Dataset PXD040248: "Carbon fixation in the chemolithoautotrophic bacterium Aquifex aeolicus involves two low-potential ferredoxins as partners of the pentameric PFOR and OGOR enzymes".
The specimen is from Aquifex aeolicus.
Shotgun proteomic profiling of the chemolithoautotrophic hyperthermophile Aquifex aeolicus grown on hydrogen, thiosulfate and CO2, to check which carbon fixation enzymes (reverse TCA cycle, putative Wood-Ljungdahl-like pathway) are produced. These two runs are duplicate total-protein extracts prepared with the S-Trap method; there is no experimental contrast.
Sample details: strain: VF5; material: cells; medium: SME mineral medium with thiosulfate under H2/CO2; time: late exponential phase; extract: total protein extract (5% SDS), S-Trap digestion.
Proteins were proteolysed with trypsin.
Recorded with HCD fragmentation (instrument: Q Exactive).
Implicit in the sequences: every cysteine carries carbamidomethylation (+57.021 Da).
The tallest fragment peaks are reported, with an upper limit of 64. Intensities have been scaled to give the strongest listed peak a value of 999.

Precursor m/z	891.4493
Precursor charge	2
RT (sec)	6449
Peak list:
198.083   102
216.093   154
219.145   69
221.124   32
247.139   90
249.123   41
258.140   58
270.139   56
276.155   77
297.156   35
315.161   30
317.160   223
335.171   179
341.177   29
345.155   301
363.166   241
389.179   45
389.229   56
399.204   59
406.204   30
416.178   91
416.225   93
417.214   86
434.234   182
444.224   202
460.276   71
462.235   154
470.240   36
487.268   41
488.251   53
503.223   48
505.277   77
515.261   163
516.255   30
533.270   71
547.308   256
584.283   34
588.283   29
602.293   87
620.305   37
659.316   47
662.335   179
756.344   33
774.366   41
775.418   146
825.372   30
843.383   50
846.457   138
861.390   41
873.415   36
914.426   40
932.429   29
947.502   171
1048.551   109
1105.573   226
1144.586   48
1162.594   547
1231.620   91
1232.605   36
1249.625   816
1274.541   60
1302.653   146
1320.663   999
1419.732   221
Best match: GGTFVASGGTTALDSAIEK - 99%
Formula: C76H124N20O29
Error: -0.1 ppm
Protein: Ferredoxin oxidoreductase gamma subunit (forG2, O67231)
Protein's organism: Aquifex aeolicus
Specificity: one end was not made by the enzyme
Order not fixed by the main ion series: G1-F4, A16-I17, E18-K19
Explained peaks:
249.12 → int(TF)
276.16 → y2
335.17 → a4
345.16 → b4-18
363.17 → b4
444.22 → b5-18
460.28 → y4
462.24 → b5
505.28 → a6
515.26 → b6-18
533.27 → b6
547.31 → y5
602.29 → b7-18
620.31 → b7
659.32 → b8-18
662.34 → y6
775.42 → y7
846.46 → y8
947.50 → y9
1048.55 → y10
1105.57 → y11
1144.59 → y12-18
1162.59 → y12
1231.62 → y13-18
1232.61 → y13-17
1249.63 → y13
1302.65 → y14-18
1320.66 → y14
1419.73 → y15